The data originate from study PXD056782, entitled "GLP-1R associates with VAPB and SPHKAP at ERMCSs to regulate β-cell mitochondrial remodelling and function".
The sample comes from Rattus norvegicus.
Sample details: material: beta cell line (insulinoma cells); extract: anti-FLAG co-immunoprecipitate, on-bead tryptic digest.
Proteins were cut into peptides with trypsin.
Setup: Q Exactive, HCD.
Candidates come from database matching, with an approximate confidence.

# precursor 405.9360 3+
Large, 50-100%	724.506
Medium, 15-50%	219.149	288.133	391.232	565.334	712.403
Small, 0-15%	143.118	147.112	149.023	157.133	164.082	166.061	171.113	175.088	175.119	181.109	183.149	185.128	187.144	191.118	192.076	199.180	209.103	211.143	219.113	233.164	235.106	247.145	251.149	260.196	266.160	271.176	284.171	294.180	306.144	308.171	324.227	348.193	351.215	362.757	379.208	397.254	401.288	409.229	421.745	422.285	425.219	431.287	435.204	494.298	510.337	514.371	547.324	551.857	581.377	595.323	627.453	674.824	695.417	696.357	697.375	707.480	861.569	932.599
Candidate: LAVAHPILLLR
Assignment confidence: 99%
Other possibilities: -
Chemical formula: C58H102N16O12
Theoretical neutral mass: 1214.7863 Da
Precursor error: -0.1 ppm
Matched intensity: 37%
Bond coverage: 9 of 10
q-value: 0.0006
Protein match: Integrator complex subunit 1 (Ints1, F1M8D7)
Organism: Rattus norvegicus
Precursor neutral mass: 1214.786 Da
What each peak is: y1 (175.119), y3 (401.288), y4 (514.371), y5 (627.453), y6 (724.506), y6^2+ (362.757), y7 (861.569), y7^2+ (431.287), y8 (932.599), y10^2+ (551.857), b2 (185.128), y2-17 (271.176), y6-17 (707.480), a2 (157.133), internal VAH (308.171), internal PIL (324.227), internal AVAH (379.208)
Another precursor seems to contribute: DGMAFNALIHK [z=3] - y1 (147.112), y2 (284.171), y3 (397.254), y4 (510.337), y5 (581.377), y6 (695.417)